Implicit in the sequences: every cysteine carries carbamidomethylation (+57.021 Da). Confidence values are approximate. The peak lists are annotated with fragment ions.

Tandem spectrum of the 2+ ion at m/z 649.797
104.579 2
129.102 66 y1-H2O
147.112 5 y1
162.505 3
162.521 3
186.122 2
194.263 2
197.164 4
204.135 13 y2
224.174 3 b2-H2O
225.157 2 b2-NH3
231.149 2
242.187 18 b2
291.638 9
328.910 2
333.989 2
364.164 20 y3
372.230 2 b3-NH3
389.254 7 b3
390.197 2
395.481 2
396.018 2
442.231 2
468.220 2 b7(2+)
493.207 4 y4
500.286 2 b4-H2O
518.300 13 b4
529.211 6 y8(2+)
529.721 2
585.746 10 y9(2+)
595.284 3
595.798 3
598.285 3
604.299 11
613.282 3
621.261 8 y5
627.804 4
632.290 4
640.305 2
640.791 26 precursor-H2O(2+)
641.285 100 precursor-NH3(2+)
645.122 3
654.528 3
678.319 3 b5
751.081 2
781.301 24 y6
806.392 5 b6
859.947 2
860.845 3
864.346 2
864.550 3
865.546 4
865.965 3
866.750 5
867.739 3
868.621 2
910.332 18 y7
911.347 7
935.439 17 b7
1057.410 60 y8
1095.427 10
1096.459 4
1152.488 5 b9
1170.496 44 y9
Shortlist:
  KLFECQECGK (prob. 0.99)
Modified residues: only the fixed ones; Calculated monoisotopic mass: 1297.5795 Da; Share of listed intensity explained: 79%; Precursor neutral mass: 1297.579 Da; Residues whose order the peaks leave open: none

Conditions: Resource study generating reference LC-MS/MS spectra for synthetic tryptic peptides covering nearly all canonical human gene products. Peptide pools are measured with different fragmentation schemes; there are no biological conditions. Experimental condition: run type: standard. Note that fragmentation was by HCD. Source: synthetic peptides.